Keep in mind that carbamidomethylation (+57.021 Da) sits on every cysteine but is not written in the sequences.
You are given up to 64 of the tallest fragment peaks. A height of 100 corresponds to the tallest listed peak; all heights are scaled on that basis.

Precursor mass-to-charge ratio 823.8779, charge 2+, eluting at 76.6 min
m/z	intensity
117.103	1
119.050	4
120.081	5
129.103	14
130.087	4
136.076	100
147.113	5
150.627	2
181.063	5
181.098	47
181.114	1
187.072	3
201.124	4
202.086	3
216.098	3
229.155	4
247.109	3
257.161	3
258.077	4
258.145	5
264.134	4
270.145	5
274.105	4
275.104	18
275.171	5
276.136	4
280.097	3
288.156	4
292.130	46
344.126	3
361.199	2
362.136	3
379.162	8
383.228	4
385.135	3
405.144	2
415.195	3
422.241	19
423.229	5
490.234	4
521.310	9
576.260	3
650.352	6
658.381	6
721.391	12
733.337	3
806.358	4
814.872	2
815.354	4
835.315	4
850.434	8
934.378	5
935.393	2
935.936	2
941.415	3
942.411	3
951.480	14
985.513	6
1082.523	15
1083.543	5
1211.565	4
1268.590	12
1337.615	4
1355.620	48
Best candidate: YQSGEMTEAEVFQK
Conf.: 0.99
Alternatives: none in contention
PTMs: none
Monoisotopic mass: 1645.7294 Da
Error: +7.2 ppm
Backbone bonds with an ion: 12 of 13
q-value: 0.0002
Observed mass: 1645.741 Da
Stretches of unproven order: Y1-Q2
Interpreted peaks: y1 147.11; y2 275.17; y3 422.24; y4 521.31; y5 650.35; y6 721.39; y7 850.43; y8 951.48; y9 1082.52; y10 1211.57; y11 1268.59; y12 1355.62; b2 292.13; b3 379.16; y1-H2O 129.10; y1-NH3 130.09; y2-H2O 257.16; y2-NH3 258.15; y12-H2O 1337.62; y13-H2O²⁺ 733.34; b2-NH3 275.10; b3-NH3 362.14; a2 264.13; precursor-H2O²⁺ 814.87; precursor-NH3²⁺ 815.35; int. GE 187.07; int. QS 216.10; int. SGE 274.11; int. FQ 276.14; int. SGEM 405.14; imm(F) 120.08; imm(Y) 136.08

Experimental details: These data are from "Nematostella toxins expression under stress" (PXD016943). Taxonomy: Nematostella vectensis. Experimental condition: material: whole polyps (3 females pooled); strain: North Carolina population; treatment: control (20 °C, normal conditions). The peptides come from proteins digested with trypsin. MS2 spectra: HCD, acquired on Q Exactive.